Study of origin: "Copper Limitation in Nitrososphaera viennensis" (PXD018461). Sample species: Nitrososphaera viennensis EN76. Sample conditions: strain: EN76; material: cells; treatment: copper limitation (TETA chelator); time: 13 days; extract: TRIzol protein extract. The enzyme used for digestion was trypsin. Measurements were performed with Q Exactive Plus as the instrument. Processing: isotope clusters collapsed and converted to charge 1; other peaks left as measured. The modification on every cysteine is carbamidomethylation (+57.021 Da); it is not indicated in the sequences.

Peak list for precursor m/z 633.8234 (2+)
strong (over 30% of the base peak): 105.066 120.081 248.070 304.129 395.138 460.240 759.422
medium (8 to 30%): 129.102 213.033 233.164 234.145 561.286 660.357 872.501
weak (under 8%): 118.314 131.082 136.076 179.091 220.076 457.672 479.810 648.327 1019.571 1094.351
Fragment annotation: 234.15 is y2 +SK; 460.24 is y4 +PE; 561.29 is y5 +T; 660.36 is y6 +V; 759.42 is y7 +V; 872.50 is y8 +I; 1019.57 is y9 +F; 248.07 is b2 +SC; 395.14 is b3 +F; 129.10 is y1-H2O; 220.08 is a2; 120.08 is imm(F)
Peptide matches:
1. SCFIVVTPESK, 0.99
Share of listed intensity explained: 72%; Bond coverage: 7 of 10; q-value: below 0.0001; Source protein: Transcription termination factor FttA (fttA, A0A060HNU8); Residues: 262-272; Taxon: Nitrososphaera viennensis; Measured neutral mass: 1265.632 Da; Order not shown by the fragments: S1-C2, P8-E9, S10-K11